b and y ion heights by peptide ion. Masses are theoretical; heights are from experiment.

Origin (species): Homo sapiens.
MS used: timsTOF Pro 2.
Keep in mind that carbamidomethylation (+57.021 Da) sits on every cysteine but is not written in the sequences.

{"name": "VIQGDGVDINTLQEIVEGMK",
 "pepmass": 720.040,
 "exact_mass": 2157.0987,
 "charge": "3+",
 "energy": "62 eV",
 "mz": [213.160, 278.153, 282.147, 335.175, 341.218, 398.240, 464.217, 513.267, 563.286, 570.288, 669.357, 676.370, 784.384, 805.412, 823.427, 897.468, 909.451, 933.471, 1011.511, 1046.555, 1112.558, 1147.603, 1261.646, 1489.757, 1588.825],
 "intensity": [46, 46, 51, 49, 94, 20, 50, 45, 51, 42, 35, 32, 35, 63, 29, 93, 38, 100, 39, 18, 62, 12, 32, 37, 12],
 "label": ["b2", "y2", "y5(2+)", "y3", "b3", "b4", "y4", "b5", "y5", "b6", "b7", "y6", "b8", "y7", "y15(2+)", "b9", "y17(2+)", "y8", "b10", "y9", "b11", "y10", "y11", "y13", "y14"]}

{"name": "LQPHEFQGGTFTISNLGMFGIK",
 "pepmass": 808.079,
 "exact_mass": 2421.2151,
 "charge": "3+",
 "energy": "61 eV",
 "mz": [242.150, 260.197, 464.287, 595.327, 605.304, 966.508, 994.474, 1079.592],
 "intensity": [66, 86, 10, 100, 76, 59, 53, 74],
 "label": ["b2", "y2", "y4", "y5", "b5", "y9", "b9", "y10"]}

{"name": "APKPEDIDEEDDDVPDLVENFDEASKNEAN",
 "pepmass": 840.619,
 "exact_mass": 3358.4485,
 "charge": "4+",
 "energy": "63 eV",
 "mz": [169.097, 297.192, 333.140, 376.203, 433.716, 447.183, 489.212, 498.238, 523.287, 562.759, 575.278, 620.272, 638.314, 662.310, 677.786, 733.348, 735.299, 751.398, 784.834, 833.360, 862.390, 866.425, 890.873, 896.405, 947.415, 977.417, 995.468, 996.950, 1060.966, 1061.471, 1124.485, 1124.511, 1238.528, 1239.538, 1247.522, 1354.564, 1367.571, 1466.639, 1469.591, 1568.660, 1694.750, 1780.740],
 "intensity": [56, 48, 31, 26, 69, 37, 34, 39, 38, 39, 38, 23, 77, 65, 82, 77, 100, 39, 34, 34, 22, 37, 44, 13, 37, 35, 49, 39, 38, 13, 19, 43, 32, 6, 18, 35, 26, 22, 37, 25, 16, 7],
 "label": ["b2", "b3", "y3", "b7(2+)", "b8(2+)", "y4", "y9(2+)", "b9(2+)", "b5", "b10(2+)", "y5", "b11(2+)", "b6", "y6", "b12(2+)", "y7", "b13(2+)", "b7", "b14(2+)", "b15(2+)", "y8", "b8", "b16(2+)", "y16(2+)", "b17(2+)", "y9", "b9", "b18(2+)", "y19(2+)", "b19(2+)", "y10", "b10", "y11", "b11", "y22(2+)", "b12", "y12", "y13", "b13", "b14", "y15", "b16"]}

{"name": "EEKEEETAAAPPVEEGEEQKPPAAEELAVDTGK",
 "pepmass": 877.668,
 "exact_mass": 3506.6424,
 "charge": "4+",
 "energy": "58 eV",
 "mz": [259.092, 305.182, 387.187, 420.209, 438.185, 473.704, 516.230, 519.277, 544.741, 552.283, 590.314, 593.267, 645.273, 649.335, 703.398, 774.315, 832.441, 841.933, 875.363, 934.965, 946.400, 961.484, 999.487, 1017.437, 1032.521, 1064.008, 1088.474, 1113.542, 1162.069, 1200.611, 1210.595, 1246.114, 1297.663, 1510.691, 1868.924],
 "intensity": [56, 72, 54, 54, 100, 56, 19, 71, 44, 71, 42, 49, 49, 63, 33, 35, 42, 71, 64, 81, 42, 57, 67, 22, 50, 55, 45, 40, 45, 8, 57, 49, 72, 8, 8],
 "label": ["b2", "y3", "b3", "y4", "b7(2+)", "b8(2+)", "b4", "y5", "b10(2+)", "y11(2+)", "y6", "b11(2+)", "b5", "y13(2+)", "y7", "b6", "y8", "y16(2+)", "b7", "y18(2+)", "b8", "y9", "y19(2+)", "b9", "y10", "y20(2+)", "b10", "y21(2+)", "y22(2+)", "y12", "y23(2+)", "y24(2+)", "y13", "b14", "y18"]}

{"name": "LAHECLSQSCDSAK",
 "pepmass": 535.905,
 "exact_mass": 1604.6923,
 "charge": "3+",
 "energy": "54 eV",
 "mz": [218.150, 226.119, 305.182, 322.187, 420.209, 451.230, 580.240, 611.261, 651.266, 667.272, 724.345, 795.330, 811.377, 939.435],
 "intensity": [29, 13, 25, 100, 7, 17, 24, 29, 26, 23, 16, 16, 21, 14],
 "label": ["y2", "b4(2+)", "y3", "b3", "y4", "b4", "y5", "b5", "b11(2+)", "y6", "b6", "y7", "b7", "b8"]}

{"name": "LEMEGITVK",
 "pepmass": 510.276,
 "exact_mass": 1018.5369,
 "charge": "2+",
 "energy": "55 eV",
 "mz": [243.134, 246.181, 347.229, 517.334, 560.238, 646.377, 777.417, 906.460],
 "intensity": [34, 28, 38, 34, 85, 100, 46, 22],
 "label": ["b2", "y2", "y3", "y5", "b5", "y6", "y7", "y8"]}

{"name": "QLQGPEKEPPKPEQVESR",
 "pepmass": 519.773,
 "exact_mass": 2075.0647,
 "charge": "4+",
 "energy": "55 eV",
 "mz": [175.119, 262.151, 370.208, 391.194, 391.214, 427.230, 486.759, 490.262, 535.285, 583.812, 618.321, 648.333, 665.362, 747.363, 844.416, 853.939, 972.511, 1069.564, 1166.616],
 "intensity": [39, 40, 19, 59, 35, 35, 61, 38, 48, 39, 100, 45, 13, 67, 87, 34, 21, 53, 15],
 "label": ["y1", "y2", "b3", "y3", "b7(2+)", "b4", "y8(2+)", "y4", "y9(2+)", "y10(2+)", "y5", "y11(2+)", "b12(2+)", "y6", "y7", "y15(2+)", "y8", "y9", "y10"]}

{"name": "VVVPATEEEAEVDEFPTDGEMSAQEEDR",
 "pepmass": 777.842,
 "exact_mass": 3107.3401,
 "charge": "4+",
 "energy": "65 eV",
 "mz": [175.119, 199.144, 290.146, 298.213, 419.188, 548.231, 676.290, 684.273, 696.393, 732.799, 747.327, 825.435, 834.359, 954.478, 965.399, 1094.442, 1151.463, 1154.558, 1266.490, 1367.538, 1464.591, 1611.659],
 "intensity": [85, 74, 100, 68, 84, 77, 47, 56, 41, 80, 60, 39, 53, 53, 86, 11, 11, 92, 39, 10, 55, 20],
 "label": ["y1", "b2", "y2", "b3", "y3", "y4", "y5", "y12(2+)", "b7", "y13(2+)", "y6", "b8", "y7", "b9", "y8", "y9", "y10", "b11", "y11", "y12", "y13", "y14"]}

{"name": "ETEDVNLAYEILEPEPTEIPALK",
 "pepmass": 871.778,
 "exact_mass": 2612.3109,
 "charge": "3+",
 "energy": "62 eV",
 "mz": [260.197, 428.287, 434.761, 475.167, 541.371, 547.808, 670.413, 688.278, 771.461, 801.362, 868.514, 872.400, 997.556, 1035.463, 1094.609, 1164.505, 1223.652, 1277.590, 1336.736, 1449.820, 1519.716],
 "intensity": [87, 79, 93, 42, 13, 77, 24, 56, 54, 52, 55, 52, 21, 51, 63, 100, 51, 46, 46, 13, 44],
 "label": ["y2", "y4", "y8(2+)", "b4", "y5", "y10(2+)", "y6", "b6", "y7", "b7", "y8", "b8", "y9", "b9", "y10", "b10", "y11", "b11", "y12", "y13", "b13"]}

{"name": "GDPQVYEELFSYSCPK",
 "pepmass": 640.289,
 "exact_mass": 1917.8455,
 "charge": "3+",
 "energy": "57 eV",
 "mz": [244.166, 270.108, 398.167, 404.196, 491.228, 497.235, 501.242, 654.292, 660.299, 741.324, 761.350, 789.341, 888.392, 918.384, 931.419, 1001.476, 1031.468, 1130.519, 1259.561, 1521.693],
 "intensity": [100, 12, 8, 31, 50, 13, 10, 49, 11, 35, 9, 13, 68, 8, 7, 13, 9, 10, 2, 9],
 "label": ["y2", "b3", "b4", "y3", "y4", "b5", "y8(2+)", "y5", "b6", "y6", "y12(2+)", "b7", "y7", "b8", "y15(2+)", "y8", "b9", "y9", "y10", "y12"]}